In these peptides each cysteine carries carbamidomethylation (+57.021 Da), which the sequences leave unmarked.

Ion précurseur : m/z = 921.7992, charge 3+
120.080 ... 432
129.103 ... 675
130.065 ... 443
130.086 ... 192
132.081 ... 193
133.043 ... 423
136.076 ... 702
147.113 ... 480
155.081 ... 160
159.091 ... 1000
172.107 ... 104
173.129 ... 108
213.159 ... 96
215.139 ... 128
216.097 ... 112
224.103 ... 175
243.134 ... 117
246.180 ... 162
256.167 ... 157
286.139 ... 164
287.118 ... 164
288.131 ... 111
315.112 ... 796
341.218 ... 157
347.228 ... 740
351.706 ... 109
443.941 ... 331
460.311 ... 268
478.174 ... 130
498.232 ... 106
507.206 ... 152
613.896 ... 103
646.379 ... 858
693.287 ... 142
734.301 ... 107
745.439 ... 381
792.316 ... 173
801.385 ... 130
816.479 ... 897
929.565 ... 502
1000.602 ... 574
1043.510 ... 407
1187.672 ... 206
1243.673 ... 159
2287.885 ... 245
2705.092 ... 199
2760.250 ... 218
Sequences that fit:
* NGDKTWVLEPGCYGWALAVGEITVK, probability 0.90
Chemical formula: C126H191N31O37S; Cleavages seen: 11 of 24; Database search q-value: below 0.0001; Protein: 5'-nucleotidase, C-terminal domain protein (Modular protein) (FUT82_02800, A0A0B7GW18); Location: 295-319; Residues whose order the peaks leave open: N1-V7, L8-E9, P10-W15, G20-E21
Annotated peaks: 129.103: y1-H2O+, 130.086: y1-NH3+, 133.043: immonium C(cam), 136.076: immonium Y, 147.113: y1+, 155.081: internal PG, 159.091: immonium W, 213.159: internal VL, 215.139: internal IT, 243.134: internal LE, 246.180: y2+, 286.139: internal VGE, 288.131: internal TW, 315.112: internal PGC, 341.218: internal LAVG, 347.228: y3+, 460.311: y4+, 478.174: internal PGCY, 498.232: b5-H2O+, 646.379: y6+, 745.439: y7+, 801.385: b7+, 816.479: y8+, 929.565: y9+, 1000.602: y10+, 1043.510: b9+

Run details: Sample details: material: cell pellet. The sample was digested using trypsin. The mass spectrometer used for acquisition was Q Exactive.